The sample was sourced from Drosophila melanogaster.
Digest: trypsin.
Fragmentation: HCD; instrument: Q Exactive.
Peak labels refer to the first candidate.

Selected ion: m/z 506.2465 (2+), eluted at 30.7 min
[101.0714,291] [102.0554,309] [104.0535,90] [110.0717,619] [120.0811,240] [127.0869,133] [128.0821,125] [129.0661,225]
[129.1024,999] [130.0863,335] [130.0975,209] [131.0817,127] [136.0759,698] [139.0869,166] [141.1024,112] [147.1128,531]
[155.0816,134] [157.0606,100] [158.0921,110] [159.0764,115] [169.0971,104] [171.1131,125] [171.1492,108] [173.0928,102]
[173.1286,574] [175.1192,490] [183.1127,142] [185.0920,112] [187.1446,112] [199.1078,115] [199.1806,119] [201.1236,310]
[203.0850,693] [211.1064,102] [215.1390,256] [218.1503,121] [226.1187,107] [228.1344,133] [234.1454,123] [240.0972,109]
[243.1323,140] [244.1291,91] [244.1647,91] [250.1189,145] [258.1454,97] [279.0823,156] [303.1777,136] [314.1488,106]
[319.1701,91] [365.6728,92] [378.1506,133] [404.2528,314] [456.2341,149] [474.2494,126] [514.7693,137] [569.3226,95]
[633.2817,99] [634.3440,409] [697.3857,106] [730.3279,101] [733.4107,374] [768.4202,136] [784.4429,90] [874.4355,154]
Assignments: Imm-E = 102.0554 | Imm-M = 104.0535 | y1-H2O = 129.1024 | y1-NH3 = 130.0863 | y1 = 147.1128 | y5-H2O^2+ = 258.1454 | b2 = 279.0823 | b3 = 378.1506 | y4 = 404.2528 | precursor-CH4SO^2+ = 474.2494 | y6 = 634.3440 | y7 = 733.4107
Interpretation: M(+15.99)MVTESGLK
Match probability: 0.70
Next best: MM(+15.99)VTESGLK 0.30
Precursor neutral mass: 1010.478 Da